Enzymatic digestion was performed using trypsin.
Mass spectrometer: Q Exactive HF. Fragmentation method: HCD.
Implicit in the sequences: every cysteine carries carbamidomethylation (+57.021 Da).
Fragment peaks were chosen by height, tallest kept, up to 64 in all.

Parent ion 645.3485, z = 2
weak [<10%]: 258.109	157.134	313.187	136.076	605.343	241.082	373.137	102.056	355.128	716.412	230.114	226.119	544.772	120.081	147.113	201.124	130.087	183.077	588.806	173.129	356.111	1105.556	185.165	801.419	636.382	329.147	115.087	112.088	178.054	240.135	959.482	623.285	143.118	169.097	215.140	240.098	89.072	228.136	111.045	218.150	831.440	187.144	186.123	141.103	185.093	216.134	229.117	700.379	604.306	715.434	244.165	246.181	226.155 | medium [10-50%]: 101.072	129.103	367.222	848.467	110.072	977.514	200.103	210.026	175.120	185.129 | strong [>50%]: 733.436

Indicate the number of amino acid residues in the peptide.
Peptide length = 11 residues.

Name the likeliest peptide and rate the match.
LAQEDPSFRVK [secure]

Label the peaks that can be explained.
Q immonium 101.072
E immonium 102.056
R-NH3 immonium 112.088
F immonium 120.081
y1-H2O 129.103
y1-NH3 130.087
y1 147.113
a2 157.134
int. PS 185.093
b2 185.129
int. AQ 200.103
int. QE-CO 230.114
int. QE-H2O 240.098
y2 246.181
int. QE 258.109
b3 313.187
int. AQE 329.147
int. QED-H2O 355.128
y6++ 367.222
int. QED 373.137
y9-NH3++ 544.772
y10++ 588.806
y5 636.382
y6-H2O 715.434
y6-NH3 716.412
y6 733.436
y7-NH3 831.440
y7 848.467
y8 977.514
y9 1105.556